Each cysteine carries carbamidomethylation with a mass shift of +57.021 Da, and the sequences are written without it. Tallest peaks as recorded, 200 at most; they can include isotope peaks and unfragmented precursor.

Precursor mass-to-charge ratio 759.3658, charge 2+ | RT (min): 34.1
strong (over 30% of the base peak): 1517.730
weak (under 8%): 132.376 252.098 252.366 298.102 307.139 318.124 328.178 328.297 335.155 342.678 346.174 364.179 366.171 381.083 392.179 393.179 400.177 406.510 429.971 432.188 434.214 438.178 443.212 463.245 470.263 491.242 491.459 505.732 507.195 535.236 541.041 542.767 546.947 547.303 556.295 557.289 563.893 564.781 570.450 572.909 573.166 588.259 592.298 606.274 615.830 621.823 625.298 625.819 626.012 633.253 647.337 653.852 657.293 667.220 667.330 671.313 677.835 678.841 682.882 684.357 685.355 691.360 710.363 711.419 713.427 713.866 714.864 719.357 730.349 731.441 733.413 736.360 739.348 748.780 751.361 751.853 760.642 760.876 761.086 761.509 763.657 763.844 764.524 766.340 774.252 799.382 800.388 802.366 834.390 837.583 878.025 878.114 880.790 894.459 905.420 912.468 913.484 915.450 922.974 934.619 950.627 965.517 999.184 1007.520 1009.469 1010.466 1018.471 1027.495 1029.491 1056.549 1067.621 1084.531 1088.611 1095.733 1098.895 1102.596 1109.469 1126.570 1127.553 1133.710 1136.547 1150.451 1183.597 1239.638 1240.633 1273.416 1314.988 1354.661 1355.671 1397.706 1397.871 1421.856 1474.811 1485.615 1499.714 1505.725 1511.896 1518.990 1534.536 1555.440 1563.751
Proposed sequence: YDIVDLDHLVCR [confident, 99%]
PTMs: only the fixed ones; Formula: C66H104N18O21S; Cleavages seen: 10 of 11; From protein: beta-galactosidase (PDIGIT_LOCUS15155, A0A9W4UUZ4); Observed mass: 1516.717 Da; Stretches of unproven order: C11-R12
Ions assigned: 1517.730 prec, 1239.638 y10, 1126.570 y9, 1027.495 y8, 684.357 y5, 799.382 y6, 912.468 y7, 606.274 b5, 392.179 b3, 677.835 y11²⁺, 547.303 y4, 1084.531 b9, 719.357 b6, 443.212 internal-DIVD, 800.388 y6 13C, 1183.597 b10, 491.242 b4, 393.179 b3 13C, 592.298 b10²⁺, 691.360 a6, 685.355 y5 13C, 542.767 b9²⁺, 318.124 y2-NH3, 588.259 b5-H2O, 505.732 y8-NH3²⁺, 894.459 y7-H2O, 1354.661 y11, 667.330 y5-NH3, 434.214 y3, 834.390 b7, 1240.633 y10 13C

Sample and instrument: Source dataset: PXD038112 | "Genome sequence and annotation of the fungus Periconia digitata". Taxon: Periconia digitata. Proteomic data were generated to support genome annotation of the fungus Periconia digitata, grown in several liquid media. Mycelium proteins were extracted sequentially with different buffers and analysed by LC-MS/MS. Recorded for this sample: strain: Y3 (CNCM I-4278); material: mycelium. The proteins underwent trypsin digestion. Instrument for these spectra: timsTOF Pro.